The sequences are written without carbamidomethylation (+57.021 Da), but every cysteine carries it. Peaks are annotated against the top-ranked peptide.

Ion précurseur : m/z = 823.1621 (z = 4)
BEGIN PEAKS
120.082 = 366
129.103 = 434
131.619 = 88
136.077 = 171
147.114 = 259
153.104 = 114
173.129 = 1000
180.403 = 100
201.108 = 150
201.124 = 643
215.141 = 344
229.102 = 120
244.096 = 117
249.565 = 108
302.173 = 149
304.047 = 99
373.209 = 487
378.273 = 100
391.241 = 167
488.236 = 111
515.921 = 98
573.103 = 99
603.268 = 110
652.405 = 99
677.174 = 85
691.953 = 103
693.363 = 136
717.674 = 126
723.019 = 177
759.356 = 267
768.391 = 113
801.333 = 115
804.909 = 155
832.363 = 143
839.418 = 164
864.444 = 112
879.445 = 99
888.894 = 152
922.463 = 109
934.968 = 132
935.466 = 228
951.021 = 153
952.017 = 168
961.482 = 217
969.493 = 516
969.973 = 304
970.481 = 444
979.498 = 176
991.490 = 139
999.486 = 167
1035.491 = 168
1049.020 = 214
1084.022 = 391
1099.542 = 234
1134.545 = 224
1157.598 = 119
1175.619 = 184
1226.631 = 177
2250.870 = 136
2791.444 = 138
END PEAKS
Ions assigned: 147.11 is y1, 373.21 is y3, 488.24 is y4, 603.27 is y5, 759.36 is y7, 969.49 is y9, 1226.63 is y11, 934.97 is y16++, 999.49 is y17++, 1049.02 is y18++, 1099.54 is y19++, 693.36 is b6, 922.46 is b9, 979.50 is b10, 768.39 is b15++, 129.10 is y1-H2O, 961.48 is b10-H2O, 1175.62 is b12-H2O, 215.14 is a2, 120.08 is immonium F, 935.47 is y16++ 13C
Likeliest peptide: EIAEHLAGTGLTVENFSFFKEPLGVDDPEK
ID confidence: near certain
PTMs: none | Elemental formula: C149H225N35O49 | Precursor mass error: +0.1 ppm | Bonds covered: 15 of 29 | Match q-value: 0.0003

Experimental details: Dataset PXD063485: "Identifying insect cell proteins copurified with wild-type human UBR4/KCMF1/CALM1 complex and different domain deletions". The material is from Trichoplusia ni. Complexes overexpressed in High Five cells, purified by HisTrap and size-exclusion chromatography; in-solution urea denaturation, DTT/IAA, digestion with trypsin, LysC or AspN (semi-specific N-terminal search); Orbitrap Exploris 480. Experimental condition: strain: High Five cells; material: purified recombinant human UBR4/KCMF1/CALM1 complex with copurified insect proteins; extract: HisTrap affinity and size-exclusion purification. Proteolytic enzyme: trypsin. Instrument and fragmentation method: Orbitrap Exploris 480, HCD.